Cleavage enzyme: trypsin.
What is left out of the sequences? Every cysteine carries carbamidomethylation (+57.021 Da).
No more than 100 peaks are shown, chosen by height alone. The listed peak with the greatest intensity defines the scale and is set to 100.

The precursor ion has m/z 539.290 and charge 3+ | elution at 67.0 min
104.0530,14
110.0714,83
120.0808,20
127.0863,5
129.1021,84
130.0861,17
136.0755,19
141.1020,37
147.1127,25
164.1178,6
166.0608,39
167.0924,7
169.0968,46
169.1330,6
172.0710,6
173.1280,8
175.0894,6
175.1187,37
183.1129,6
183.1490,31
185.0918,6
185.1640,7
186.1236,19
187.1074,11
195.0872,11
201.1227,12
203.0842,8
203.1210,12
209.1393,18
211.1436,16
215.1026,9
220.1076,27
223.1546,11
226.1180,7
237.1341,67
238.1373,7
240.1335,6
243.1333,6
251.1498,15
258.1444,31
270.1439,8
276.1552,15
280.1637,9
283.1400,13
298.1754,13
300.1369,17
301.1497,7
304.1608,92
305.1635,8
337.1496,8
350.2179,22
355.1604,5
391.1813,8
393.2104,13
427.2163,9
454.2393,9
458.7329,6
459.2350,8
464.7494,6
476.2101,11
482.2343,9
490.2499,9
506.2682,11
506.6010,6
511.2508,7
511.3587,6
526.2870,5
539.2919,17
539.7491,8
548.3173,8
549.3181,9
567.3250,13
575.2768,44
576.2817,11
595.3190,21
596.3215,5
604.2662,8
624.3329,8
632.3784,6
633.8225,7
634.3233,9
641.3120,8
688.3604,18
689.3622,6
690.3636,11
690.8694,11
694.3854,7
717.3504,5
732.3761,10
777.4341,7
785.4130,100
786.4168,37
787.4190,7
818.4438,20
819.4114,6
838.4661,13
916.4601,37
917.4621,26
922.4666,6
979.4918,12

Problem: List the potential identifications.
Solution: {"VHLSSIGHPIVGDER": 0.99}

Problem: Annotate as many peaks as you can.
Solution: 110.0714 is imm. H, 175.1187 is y1, 209.1393 is a2, 237.1341 is b2, 238.1373 is b2 isotope, 240.1335 is int(SIG-H2O), 258.1444 is int(SIG), 304.1608 is y2, 305.1635 is y2 isotope, 350.2179 is b3, 393.2104 is y7++, 464.7494 is b9++, 476.2101 is y4, 490.2499 is y9++, 506.2682 is b5-H2O, 539.2919 is precursor+++, 575.2768 is y5, 576.2817 is y5 isotope, 633.8225 is y12++, 634.3233 is y12++ isotope, 688.3604 is y6, 689.3622 is y6 isotope, 690.3636 is y13++, 690.8694 is y13++ isotope, 694.3854 is b7, 785.4130 is y7, 786.4168 is y7 isotope, 787.4190 is y7 2nd isotope, 922.4666 is y8, 979.4918 is y9

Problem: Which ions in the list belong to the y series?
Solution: y1, y2, y4, y5, y6, y7, y8, y9, y12 and y13.